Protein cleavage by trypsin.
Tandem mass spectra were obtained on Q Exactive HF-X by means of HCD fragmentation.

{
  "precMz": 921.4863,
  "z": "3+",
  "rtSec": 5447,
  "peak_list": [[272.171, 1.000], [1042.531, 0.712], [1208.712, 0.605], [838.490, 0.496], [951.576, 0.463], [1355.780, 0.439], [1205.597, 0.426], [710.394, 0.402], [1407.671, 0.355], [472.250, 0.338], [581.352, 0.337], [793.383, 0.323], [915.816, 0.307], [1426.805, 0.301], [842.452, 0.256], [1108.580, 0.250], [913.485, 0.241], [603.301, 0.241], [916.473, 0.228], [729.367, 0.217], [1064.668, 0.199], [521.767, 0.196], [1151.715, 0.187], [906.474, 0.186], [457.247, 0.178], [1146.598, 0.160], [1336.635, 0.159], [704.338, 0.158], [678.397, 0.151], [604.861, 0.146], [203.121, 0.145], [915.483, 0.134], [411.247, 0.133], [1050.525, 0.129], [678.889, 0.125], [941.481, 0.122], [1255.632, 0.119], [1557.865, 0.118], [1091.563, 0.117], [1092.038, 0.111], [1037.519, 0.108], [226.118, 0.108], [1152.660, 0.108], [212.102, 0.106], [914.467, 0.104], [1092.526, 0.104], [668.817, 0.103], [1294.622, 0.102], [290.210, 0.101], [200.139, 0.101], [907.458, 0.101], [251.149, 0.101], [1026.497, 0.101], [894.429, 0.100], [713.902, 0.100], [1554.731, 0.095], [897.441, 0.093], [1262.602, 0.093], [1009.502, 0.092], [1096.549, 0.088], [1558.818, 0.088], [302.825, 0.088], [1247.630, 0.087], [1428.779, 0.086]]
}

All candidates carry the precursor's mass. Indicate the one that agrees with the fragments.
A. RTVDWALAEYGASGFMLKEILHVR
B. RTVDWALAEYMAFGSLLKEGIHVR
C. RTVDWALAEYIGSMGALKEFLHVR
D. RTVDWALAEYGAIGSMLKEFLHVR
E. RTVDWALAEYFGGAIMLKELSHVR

Choose B, RTVDWALAEYMAFGSLLKEGIHVR.

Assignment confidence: firm, 99%
Peak identities: 411.25 -> y3, 581.35 -> y5, 710.39 -> y6, 838.49 -> y7, 951.58 -> y8, 1064.67 -> y9, 1208.71 -> y11, 604.86 -> y11++, 1355.78 -> y12, 678.40 -> y12++, 1426.81 -> y13, 713.90 -> y13++, 1557.87 -> y14, 472.25 -> b4, 729.37 -> b6, 842.45 -> b7, 913.49 -> b8, 457.25 -> b8++, 1042.53 -> b9, 521.77 -> b9++, 1205.60 -> b10, 603.30 -> b10++, 1336.64 -> b11, 668.82 -> b11++, 1407.67 -> b12, 704.34 -> b12++, 1554.73 -> b13, 1091.56 -> b19++, 916.47 -> y16-H2O++, 897.44 -> b16-H2O++, 915.48 -> prec-H2O+++, 915.82 -> prec-NH3+++, 251.15 -> internal-IH